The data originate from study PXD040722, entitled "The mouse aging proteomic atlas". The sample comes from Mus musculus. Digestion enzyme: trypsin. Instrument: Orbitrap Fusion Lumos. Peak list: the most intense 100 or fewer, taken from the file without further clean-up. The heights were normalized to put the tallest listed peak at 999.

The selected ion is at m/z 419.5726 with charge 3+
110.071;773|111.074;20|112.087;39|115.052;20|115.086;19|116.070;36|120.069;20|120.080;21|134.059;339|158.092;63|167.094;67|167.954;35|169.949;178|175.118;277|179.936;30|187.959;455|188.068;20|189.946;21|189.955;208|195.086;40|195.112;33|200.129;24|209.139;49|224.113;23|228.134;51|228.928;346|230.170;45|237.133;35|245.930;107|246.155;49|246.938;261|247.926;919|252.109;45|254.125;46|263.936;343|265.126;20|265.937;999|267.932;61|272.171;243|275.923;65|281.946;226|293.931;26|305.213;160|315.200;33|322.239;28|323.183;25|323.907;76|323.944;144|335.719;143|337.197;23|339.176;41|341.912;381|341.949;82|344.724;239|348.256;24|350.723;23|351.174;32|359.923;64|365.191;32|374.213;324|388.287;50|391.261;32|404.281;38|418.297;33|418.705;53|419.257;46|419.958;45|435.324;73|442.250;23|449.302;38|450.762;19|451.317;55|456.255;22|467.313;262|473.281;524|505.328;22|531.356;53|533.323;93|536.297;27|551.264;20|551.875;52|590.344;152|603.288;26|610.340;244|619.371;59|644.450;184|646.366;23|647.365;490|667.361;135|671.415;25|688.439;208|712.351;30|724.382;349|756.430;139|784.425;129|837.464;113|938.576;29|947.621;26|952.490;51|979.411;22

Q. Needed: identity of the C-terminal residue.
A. Arginine, written R.

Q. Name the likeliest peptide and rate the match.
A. [TMTpro]-DLGGHVQAR - almost certain, 99%

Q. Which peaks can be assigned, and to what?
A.
| m/z | ion |
|---|---|
| 110.071 | imm. H |
| 111.074 | imm. H M+1 |
| 112.087 | imm. R-NH3 |
| 158.092 | y_1-NH3 |
| 175.118 | y_1 |
| 228.134 | internal LGG |
| 246.155 | y_2 |
| 252.109 | internal GGH |
| 305.213 | cleaved tag |
| 351.174 | internal GGHV |
| 365.191 | internal HVQ |
| 374.213 | y_3 |
| 442.250 | b_6 2+ |
| 456.255 | y_4-NH3 |
| 473.281 | y_4 |
| 505.328 | a_2 |
| 533.323 | b_2 |
| 590.344 | b_3 |
| 610.340 | y_5 |
| 619.371 | a_4 |
| 647.365 | b_4 |
| 667.361 | y_6 |
| 724.382 | y_7 |
| 756.430 | a_5 |
| 784.425 | b_5 |
| 837.464 | y_8 |

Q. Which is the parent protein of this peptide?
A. Small COPII coat GTPase SAR1B (Sar1b, Q9CQC9), residues 75 to 83.

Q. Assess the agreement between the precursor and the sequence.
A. Taking 419.5725 as the calculated m/z, the error equals +0.2 ppm.